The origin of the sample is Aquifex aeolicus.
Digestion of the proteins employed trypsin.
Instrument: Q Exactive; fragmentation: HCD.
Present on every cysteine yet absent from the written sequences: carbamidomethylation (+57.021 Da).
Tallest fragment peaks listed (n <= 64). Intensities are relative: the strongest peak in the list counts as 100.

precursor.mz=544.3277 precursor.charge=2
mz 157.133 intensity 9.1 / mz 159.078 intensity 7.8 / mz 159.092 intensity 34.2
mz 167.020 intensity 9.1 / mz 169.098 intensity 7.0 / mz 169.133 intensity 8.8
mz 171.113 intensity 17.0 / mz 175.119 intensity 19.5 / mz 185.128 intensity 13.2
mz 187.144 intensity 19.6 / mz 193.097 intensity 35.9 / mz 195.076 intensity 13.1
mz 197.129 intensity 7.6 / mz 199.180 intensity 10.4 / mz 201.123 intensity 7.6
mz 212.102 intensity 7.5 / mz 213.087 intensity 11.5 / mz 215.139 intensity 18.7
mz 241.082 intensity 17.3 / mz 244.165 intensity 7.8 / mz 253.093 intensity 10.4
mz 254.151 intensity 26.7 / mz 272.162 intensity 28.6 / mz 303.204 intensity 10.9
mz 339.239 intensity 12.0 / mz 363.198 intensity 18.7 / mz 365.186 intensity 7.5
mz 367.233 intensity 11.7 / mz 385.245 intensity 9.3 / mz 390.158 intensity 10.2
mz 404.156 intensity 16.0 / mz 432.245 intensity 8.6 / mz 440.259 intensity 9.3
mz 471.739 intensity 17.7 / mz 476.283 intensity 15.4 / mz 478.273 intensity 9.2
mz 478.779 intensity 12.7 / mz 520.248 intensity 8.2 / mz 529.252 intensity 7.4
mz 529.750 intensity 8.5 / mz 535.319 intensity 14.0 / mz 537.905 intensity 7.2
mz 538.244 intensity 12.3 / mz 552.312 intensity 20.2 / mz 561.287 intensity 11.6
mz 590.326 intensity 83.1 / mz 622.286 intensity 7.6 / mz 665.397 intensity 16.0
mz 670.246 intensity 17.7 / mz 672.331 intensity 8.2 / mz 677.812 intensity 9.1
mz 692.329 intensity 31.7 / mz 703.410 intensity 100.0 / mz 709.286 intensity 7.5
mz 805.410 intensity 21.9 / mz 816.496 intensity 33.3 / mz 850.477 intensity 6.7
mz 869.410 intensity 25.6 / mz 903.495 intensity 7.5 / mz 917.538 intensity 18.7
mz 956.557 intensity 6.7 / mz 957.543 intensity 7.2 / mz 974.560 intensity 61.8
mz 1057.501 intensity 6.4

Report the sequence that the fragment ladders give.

A precursor at m/z 544.3277 with charge 2+ means a neutral mass of 1086.641 Da.

y series, read from the C-terminus, starting from water plus a proton (19.018):
y1 175.119: +156.101 = R
y3 363.198: +188.079 = a gap consistent with G + M, or S + T
y4 476.283: +113.085 = L/I
y5 590.326: +114.043 = N
y6 703.410: +113.084 = L/I
y7 816.496: +113.086 = L/I
y8 917.538: +101.042 = T
y9 974.560: +57.022 = G
Going from the last y ion to the whole peptide (MH+): 113.09 = L/I

b ladder, starting at 1.007 for a proton, read from the N-terminus:
b2 171.113: +170.106 = a gap consistent with A + V, or G + L/I
b3 272.162: +101.049 = T
b4 385.245: +113.083 = L/I

These steps get as far as LGTLLNL<188.079>R, leaving the gaps open. Each L may be isoleucine.

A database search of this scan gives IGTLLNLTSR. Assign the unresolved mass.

188.079: TS, 188.080 by calculation
Peptide mass: 1086.640 Da (calculated).

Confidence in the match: almost certain
Peak assignments:
m/z 175.12: y(1)
m/z 363.20: y(3)
m/z 476.28: y(4)
m/z 590.33: y(5)
m/z 703.41: y(6)
m/z 816.50: y(7)
m/z 917.54: y(8)
m/z 974.56: y(9)
m/z 171.11: b(2)
m/z 272.16: b(3)
m/z 385.25: b(4)
m/z 956.56: y(9)-H2O
m/z 957.54: y(9)-NH3
m/z 478.78: y(9)-H2O(2+)
m/z 254.15: b(3)-H2O
m/z 367.23: b(4)-H2O
m/z 244.17: a(3)
m/z 535.32: precursor-H2O(2+)
m/z 159.08: int GT
m/z 187.14: int TL-CO
m/z 197.13: int TL-H2O
m/z 215.14: int TL
Probable co-eluting peptide: QEEWDHLMEEGVK/3 at m/z 543.91, with y(3) 303.20, y(4) 432.25, y(5) 561.29, y(6) 692.33, y(7) 805.41, y(9) 1057.50